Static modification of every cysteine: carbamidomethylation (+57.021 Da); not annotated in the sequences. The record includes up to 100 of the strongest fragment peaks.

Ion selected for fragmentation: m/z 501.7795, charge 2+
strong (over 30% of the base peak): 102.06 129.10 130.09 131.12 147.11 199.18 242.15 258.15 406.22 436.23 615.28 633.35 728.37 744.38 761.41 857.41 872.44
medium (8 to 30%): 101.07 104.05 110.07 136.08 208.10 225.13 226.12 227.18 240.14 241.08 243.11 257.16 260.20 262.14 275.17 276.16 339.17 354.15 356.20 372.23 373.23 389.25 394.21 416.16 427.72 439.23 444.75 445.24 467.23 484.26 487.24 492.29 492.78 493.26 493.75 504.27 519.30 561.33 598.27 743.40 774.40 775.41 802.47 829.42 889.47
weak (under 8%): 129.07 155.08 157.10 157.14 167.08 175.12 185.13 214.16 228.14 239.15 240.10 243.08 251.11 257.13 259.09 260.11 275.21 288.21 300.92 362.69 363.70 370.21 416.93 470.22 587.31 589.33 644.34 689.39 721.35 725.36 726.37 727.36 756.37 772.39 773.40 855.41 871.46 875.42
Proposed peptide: IQQNLMQK (high, 99%)
Calculated mass: 1001.5328 Da
Matched intensity: 48%
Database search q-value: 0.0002
Protein: Regulatory protein RecX (recX, A0AAW9JYA9)
Species: Carnobacterium maltaromaticum
Observed mass: 1001.544 Da
Order not shown by the fragments: none
Fragment annotation:
| m/z | ion |
|---|---|
| 147.11 | y1 |
| 275.17 | y2 |
| 406.22 | y3 |
| 519.30 | y4 |
| 633.35 | y5 |
| 761.41 | y6 |
| 889.47 | y7 |
| 445.24 | y7++ |
| 242.15 | b2 |
| 370.21 | b3 |
| 484.26 | b4 |
| 129.10 | y1-H2O |
| 130.09 | y1-NH3 |
| 257.16 | y2-H2O |
| 258.15 | y2-NH3 |
| 744.38 | y6-NH3 |
| 872.44 | y7-NH3 |
| 225.13 | b2-NH3 |
| 467.23 | b4-NH3 |
| 214.16 | a2 |
| 492.78 | prec-H2O++ |
| 493.26 | prec-NH3++ |
| 228.14 | int. NL |
| 243.11 | int. QN |
| 257.13 | int. QQ |
| 260.11 | int. MQ |
| 356.20 | int. QNL |
| 487.24 | int. QNLM |
| 101.07 | Imm-Q |
| 104.05 | Imm-M |

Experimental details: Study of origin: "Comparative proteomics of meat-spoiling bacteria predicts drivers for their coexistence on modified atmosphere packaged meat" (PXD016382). Conditions of this sample: material: bacterial cells; medium: meat simulation medium; time: exponential growth phase. The digest was prepared with trypsin. Setup: Q Exactive HF-X, HCD.